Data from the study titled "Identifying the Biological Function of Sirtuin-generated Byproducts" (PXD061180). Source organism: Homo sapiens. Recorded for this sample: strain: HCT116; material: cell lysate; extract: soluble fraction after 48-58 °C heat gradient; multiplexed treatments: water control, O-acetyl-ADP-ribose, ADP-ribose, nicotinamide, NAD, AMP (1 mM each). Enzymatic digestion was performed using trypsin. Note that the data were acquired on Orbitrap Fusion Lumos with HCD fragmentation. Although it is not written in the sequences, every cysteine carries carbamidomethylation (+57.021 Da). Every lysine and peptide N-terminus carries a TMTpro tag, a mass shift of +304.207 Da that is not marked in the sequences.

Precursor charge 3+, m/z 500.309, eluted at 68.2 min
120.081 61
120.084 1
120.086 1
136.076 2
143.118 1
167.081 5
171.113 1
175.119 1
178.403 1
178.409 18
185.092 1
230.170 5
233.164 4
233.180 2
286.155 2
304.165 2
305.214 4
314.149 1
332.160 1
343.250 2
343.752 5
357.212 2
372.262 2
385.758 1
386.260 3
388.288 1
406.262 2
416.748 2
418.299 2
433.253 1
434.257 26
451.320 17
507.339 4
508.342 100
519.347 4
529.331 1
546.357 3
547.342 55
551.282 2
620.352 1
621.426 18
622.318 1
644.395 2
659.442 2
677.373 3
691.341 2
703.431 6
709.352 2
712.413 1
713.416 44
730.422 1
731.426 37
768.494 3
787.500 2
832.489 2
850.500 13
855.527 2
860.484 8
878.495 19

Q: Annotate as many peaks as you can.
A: y1+ = 451.32; y2+ = 508.34; y3+ = 621.43; y4+ = 768.49; y5+ = 855.53; b1+ = 434.26; b2+ = 547.34; b3+ = 644.40; b4+ = 731.43; b5+ = 878.50; b2-H2O+ = 529.33; b4-H2O+ = 713.42; b5-H2O+ = 860.48; a1+ = 406.26; a2+ = 519.35; a4+ = 703.43; a5+ = 850.50; internal LG-CO = 143.12; internal PS-H2O = 167.08; internal LG = 171.11; internal PS = 185.09; internal PSF-H2O = 314.15; internal PSF = 332.16; immonium F = 120.08; cleaved tag = 305.21

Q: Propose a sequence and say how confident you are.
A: ELPSFLGK
Estimated probability: 0.99

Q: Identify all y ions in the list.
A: y1, y2, y3, y4 and y5.

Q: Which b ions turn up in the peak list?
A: b1, b2, b3, b4 and b5.